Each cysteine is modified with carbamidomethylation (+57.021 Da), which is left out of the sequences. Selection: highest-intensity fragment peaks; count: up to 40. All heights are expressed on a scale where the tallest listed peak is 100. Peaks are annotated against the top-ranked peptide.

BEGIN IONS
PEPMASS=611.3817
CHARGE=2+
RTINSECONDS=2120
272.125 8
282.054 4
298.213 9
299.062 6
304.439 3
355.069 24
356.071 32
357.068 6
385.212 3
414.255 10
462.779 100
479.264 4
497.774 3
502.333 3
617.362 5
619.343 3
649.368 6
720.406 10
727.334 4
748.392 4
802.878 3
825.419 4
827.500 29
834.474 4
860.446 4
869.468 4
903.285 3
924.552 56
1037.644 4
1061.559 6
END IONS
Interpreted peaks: 502.333 y4; 617.362 y5 +D; 827.500 y7 +PI; 414.255 y7^2+; 924.552 y8 +P; 462.779 y8^2+; 1037.644 y9 +L; 298.213 b3 +AIL
Ranking:
1. AILPPIDLTIR (firm, 99%)
Chemical formula: C57H100N14O15
Calculated mass: 1220.7493 Da
Precursor mass error: -0.3 ppm
Matched intensity: 59%
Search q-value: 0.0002
Neutral mass: 1220.749 Da

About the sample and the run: Organism of origin: Myxococcus xanthus DK 1622. Experimental condition: strain: DK1622 background; material: cells. Enzyme used for proteolysis: trypsin. Instrument: Orbitrap Exploris 480, HCD.